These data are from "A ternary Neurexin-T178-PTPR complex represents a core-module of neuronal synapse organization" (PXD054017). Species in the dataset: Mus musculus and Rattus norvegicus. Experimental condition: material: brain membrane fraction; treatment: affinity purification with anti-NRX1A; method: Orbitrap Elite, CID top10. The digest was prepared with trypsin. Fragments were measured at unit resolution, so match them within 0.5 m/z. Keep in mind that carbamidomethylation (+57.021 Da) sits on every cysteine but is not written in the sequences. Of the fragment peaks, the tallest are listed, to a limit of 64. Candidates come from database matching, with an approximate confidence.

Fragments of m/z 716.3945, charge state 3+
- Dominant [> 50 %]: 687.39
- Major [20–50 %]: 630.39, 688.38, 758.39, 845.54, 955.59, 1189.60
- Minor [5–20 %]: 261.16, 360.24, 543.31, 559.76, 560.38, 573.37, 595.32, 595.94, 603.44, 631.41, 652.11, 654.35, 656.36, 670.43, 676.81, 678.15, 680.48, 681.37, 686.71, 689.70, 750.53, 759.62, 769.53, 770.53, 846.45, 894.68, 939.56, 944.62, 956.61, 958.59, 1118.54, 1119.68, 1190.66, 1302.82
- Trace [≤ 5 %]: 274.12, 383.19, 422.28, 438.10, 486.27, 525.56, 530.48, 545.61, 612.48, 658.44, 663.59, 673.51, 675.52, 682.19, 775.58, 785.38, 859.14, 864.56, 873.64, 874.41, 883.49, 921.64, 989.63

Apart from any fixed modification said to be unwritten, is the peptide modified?
The answer is no.

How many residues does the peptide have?
Residues: 20.

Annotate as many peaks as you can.
261.16: y2+ +NK
360.24: y3+ +V
573.37: y5+ +NV
630.39: y6+ +G
687.39: y7+ +G
758.39: y8+ +A
845.54: y9+ +S
958.59: y10+ +L
939.56: y17++
383.19: b4+
543.31: b5+ +C
656.36: b6+ +L
769.53: b7+ +L
955.59: b8+ +W
1118.54: b9+ +Y
559.76: b9++
1189.60: b10+ +A
595.32: b10++
1302.82: b11+ +L
652.11: b11++
894.68: b17++
670.43: y7-NH3+
750.53: b14-H2O++
631.41: y6+ M+1
688.38: y7+ M+1
770.53: b7+ M+1
846.45: y9+ M+1
956.61: b8+ M+1
1119.68: b9+ M+1
1190.66: b10+ M+1

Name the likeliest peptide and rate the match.
VAVLCLLWYALSAGGNVVNK
Reliability: secure, 99%

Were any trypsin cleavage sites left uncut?
The peptide contains none.